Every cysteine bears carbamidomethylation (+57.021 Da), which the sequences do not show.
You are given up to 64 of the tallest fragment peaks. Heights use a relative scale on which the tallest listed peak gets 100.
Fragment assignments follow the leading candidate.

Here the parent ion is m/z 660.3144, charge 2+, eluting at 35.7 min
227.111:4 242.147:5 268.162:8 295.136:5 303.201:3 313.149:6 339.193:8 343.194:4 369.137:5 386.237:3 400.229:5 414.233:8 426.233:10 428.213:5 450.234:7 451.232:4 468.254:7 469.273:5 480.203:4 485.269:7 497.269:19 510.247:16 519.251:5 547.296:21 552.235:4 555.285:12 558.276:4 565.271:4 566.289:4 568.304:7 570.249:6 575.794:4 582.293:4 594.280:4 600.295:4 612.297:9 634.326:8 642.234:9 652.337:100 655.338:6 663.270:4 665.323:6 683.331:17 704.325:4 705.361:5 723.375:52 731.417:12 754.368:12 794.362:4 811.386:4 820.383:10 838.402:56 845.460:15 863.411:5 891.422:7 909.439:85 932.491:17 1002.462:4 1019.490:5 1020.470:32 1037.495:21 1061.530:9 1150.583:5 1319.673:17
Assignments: 400.229 = y_3; 547.296 = y_4; 642.234 = b_6-H2O; 731.417 = y_6; 845.460 = y_7; 932.491 = y_8; 1061.530 = y_9
Putative peptide: EEESNALFQPR
Probability: 0.90
Mods: none
Formula: C56H86N16O21
Mass error: -0.8 ppm
Bond coverage: 6 of 10
Protein match: Zona pellucida sperm-binding protein 3 (LOC116059683, A0A8C9XIF3)
Location: 265-275
Observed mass: 1318.614 Da
Residues whose order the peaks leave open: A6-L7, Q9-R11

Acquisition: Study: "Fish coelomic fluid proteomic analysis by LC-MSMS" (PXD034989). The enzyme used for digestion was trypsin. The peptides were measured on timsTOF Pro.